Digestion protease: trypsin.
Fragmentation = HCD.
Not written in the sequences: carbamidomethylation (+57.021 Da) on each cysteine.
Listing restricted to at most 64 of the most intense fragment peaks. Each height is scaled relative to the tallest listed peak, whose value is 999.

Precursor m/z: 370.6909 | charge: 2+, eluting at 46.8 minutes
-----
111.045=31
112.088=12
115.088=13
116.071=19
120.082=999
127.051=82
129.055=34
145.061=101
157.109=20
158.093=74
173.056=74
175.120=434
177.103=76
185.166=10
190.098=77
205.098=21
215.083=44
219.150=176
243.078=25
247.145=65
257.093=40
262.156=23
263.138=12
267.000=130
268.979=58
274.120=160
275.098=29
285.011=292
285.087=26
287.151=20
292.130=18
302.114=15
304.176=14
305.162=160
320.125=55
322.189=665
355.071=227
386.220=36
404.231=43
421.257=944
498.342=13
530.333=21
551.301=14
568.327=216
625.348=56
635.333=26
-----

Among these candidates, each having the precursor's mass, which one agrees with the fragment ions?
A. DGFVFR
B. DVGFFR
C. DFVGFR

A

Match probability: 0.99
Labelled peaks:
120.082,immonium F
421.257,y3
322.189,y2
175.120,y1
568.327,y4
219.150,int(FV-CO)
305.162,y2-NH3
145.061,a2
177.103,int(GF-CO)
158.093,y1-NH3
173.056,b2
247.145,int(FV)
625.348,y5
320.125,b3
404.231,y3-NH3
205.098,int(GF)
157.109,y1-H2O
292.130,a3
302.114,b3-H2O
304.176,y2-H2O
551.301,y4-NH3
112.088,immonium R-NH3